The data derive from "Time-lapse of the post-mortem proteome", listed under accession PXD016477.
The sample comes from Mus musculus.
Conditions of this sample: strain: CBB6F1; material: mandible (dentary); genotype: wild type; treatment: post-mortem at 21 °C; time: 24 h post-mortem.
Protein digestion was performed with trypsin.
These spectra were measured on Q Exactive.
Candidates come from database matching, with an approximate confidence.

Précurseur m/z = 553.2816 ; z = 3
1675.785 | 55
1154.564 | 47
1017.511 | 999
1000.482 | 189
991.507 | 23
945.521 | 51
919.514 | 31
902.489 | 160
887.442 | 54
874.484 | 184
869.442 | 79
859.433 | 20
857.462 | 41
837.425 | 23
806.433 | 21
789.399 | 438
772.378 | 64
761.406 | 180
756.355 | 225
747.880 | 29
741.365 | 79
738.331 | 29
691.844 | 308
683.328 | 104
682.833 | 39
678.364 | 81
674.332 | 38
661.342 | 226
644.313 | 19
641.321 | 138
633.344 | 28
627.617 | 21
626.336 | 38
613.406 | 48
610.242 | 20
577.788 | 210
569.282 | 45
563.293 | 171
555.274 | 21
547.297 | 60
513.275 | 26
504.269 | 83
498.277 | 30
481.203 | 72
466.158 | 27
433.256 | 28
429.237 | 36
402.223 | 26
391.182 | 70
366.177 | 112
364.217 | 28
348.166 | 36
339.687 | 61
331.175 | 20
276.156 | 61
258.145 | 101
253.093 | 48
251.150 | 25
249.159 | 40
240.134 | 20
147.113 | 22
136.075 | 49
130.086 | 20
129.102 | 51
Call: YLRNNQIDHIDEK (confidence 0.99)
Error: +0.6 ppm
Cleavages seen: 11 of 12
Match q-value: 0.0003
Protein: Lumican (Lum, P51885)
Protein positions: 72-84
Taxon: Mus musculus
Peak identities: {"y1": 147.113, "y2": 276.156, "y3": 391.182, "y4": 504.269, "y5": 641.321, "y6": 756.355, "y7": 869.442, "y12++": 747.880, "b3": 433.256, "b4": 547.297, "b5": 661.342, "b5++": 331.175, "b6": 789.399, "b7": 902.489, "b8": 1017.511, "b9": 1154.564, "b9++": 577.788, "b11++": 691.844, "y1-H2O": 129.102, "y1-NH3": 130.086, "y2-H2O": 258.145, "y6-H2O": 738.331, "b5-NH3": 644.313, "b6-NH3": 772.378, "b8-NH3": 1000.482, "b9-NH3++": 569.282, "b11-H2O++": 682.833, "b11-NH3++": 683.328, "a2": 249.159, "a5": 633.344, "a6": 761.406, "a7": 874.484, "internal-HI": 251.150, "internal-DH": 253.093, "internal-IDH": 366.177, "internal-DHID": 481.203, "internal-LRNN": 498.277, "immonium Y": 136.075}